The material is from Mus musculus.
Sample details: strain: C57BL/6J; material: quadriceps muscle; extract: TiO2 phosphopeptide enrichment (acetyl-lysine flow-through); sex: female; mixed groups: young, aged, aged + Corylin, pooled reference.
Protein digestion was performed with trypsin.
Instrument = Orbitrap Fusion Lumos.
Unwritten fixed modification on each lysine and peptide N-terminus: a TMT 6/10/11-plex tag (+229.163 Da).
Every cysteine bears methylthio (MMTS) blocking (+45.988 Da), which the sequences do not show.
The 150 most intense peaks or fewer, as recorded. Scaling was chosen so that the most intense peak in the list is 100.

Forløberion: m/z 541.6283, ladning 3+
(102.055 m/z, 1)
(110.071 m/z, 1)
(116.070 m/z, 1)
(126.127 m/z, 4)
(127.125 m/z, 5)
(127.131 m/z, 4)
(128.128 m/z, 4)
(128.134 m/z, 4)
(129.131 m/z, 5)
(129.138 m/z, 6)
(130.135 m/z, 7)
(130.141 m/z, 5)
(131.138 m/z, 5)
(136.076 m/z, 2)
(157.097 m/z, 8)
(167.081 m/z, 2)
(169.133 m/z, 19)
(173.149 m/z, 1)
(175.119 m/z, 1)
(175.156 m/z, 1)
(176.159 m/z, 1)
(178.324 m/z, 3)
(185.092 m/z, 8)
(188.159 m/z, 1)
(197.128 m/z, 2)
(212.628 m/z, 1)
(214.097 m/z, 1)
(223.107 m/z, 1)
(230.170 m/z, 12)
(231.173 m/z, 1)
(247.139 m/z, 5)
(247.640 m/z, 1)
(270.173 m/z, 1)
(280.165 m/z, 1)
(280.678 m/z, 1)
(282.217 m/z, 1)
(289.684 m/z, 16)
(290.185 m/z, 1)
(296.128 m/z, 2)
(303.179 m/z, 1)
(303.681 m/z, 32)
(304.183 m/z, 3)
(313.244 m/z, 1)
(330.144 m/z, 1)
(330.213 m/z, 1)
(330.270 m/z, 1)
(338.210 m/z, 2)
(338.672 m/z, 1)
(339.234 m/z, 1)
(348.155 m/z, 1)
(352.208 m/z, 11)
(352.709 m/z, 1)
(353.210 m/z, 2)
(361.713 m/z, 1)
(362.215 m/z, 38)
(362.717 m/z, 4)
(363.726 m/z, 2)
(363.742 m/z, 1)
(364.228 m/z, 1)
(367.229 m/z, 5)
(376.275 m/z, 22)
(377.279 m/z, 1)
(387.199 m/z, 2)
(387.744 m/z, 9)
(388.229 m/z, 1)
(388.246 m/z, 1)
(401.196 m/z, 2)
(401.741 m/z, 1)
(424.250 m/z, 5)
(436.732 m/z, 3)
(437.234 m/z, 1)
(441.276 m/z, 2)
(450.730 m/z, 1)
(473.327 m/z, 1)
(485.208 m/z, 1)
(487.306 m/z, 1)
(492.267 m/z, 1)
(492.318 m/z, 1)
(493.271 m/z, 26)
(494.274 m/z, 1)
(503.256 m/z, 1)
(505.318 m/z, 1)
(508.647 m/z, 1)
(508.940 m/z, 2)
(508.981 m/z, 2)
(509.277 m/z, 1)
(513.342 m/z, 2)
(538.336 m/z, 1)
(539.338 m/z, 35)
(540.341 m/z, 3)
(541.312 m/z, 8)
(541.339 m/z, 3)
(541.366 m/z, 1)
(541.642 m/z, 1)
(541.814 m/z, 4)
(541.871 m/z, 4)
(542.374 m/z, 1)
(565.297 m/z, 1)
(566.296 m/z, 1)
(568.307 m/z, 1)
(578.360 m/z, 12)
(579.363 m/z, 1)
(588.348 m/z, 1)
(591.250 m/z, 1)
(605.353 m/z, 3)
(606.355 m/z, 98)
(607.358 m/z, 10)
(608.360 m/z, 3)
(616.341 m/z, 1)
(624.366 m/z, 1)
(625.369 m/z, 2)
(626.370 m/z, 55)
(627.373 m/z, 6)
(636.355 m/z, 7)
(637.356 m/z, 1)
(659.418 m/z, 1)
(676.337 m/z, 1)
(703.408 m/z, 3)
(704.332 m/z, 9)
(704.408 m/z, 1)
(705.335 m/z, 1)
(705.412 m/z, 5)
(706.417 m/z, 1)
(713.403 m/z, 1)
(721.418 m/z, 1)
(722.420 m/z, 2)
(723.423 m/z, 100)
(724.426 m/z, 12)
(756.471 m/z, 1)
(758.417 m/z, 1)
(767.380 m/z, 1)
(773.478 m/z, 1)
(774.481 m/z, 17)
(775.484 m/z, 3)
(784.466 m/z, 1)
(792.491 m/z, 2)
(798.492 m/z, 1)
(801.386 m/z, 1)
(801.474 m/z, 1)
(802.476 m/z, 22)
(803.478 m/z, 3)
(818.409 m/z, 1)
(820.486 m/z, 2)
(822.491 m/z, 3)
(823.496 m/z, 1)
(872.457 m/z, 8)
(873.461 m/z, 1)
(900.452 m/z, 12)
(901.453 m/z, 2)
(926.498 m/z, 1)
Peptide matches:
* HGS[Phospho]LPVPSYK (secure, 99%)
Modifications: phosphorylation on S3
Theoretical neutral mass: 1621.8635 Da
Mass error: -0.3 ppm
Matched intensity: 80%
Bond coverage: 9 of 9
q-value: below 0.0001
From protein: CRK SH3-binding GNRP (Rapgef1, Q3UHC1)
Residues: 673-682
Species: Mus musculus
Order taken from the database: none
Annotation:
m/z 723.423: y4
m/z 606.355: b4-H3PO4
m/z 626.370: y3
m/z 362.215: y4++
m/z 539.338: y2
m/z 303.681: b4-H3PO4++
m/z 493.271: b3-H3PO4
m/z 376.275: y1
m/z 802.476: b6-H3PO4
m/z 169.133: int PV-CO
m/z 724.426: y4 13C
m/z 900.452: b6
m/z 230.170: intact tag
m/z 352.208: b5-H3PO4++
m/z 607.358: b4-H3PO4 13C
m/z 704.332: b4
m/z 185.092: int PS
m/z 157.097: int PS-CO
m/z 872.457: a6
m/z 130.135: reporter ion
m/z 627.373: y3 13C
m/z 129.138: reporter ion
m/z 131.138: reporter ion
m/z 127.125: reporter ion
m/z 367.229: b1
m/z 130.141: reporter ion
m/z 247.139: b3-H3PO4++
m/z 129.131: reporter ion
m/z 424.250: b2
m/z 705.412: y4-H2O
m/z 126.127: reporter ion
m/z 362.717: y4++ 13C
m/z 128.128: reporter ion
m/z 127.131: reporter ion
m/z 128.134: reporter ion
m/z 608.360: y3-H2O
m/z 540.341: y2 13C
m/z 803.478: b6-H3PO4 13C
m/z 304.183: b4-H3PO4++ 13C
m/z 703.408: b5-H3PO4
m/z 822.491: y5
m/z 167.081: int PS-H2O
m/z 136.076: immonium Y
m/z 296.128: b3++
m/z 401.196: b5++
m/z 901.453: b6 13C
m/z 197.128: int PV
m/z 676.337: a4
m/z 330.144: int PSY-H2O
m/z 352.709: b5-H3PO4++ 13C
m/z 494.274: b3-H3PO4 13C
m/z 377.279: y1 13C
m/z 339.234: a1
m/z 705.335: b4 13C
m/z 110.071: immonium H
m/z 704.408: b5-H3PO4 13C
m/z 873.461: a6 13C
m/z 401.741: b6-H3PO4++
m/z 591.250: b3
m/z 348.155: int PSY
m/z 270.173: y2++
m/z 823.496: y5 13C
m/z 801.386: b5
m/z 231.173: intact tag 13C
m/z 450.730: b6++
m/z 706.417: y4-H2O 13C
m/z 212.628: b2++
m/z 247.640: b3-H3PO4++ 13C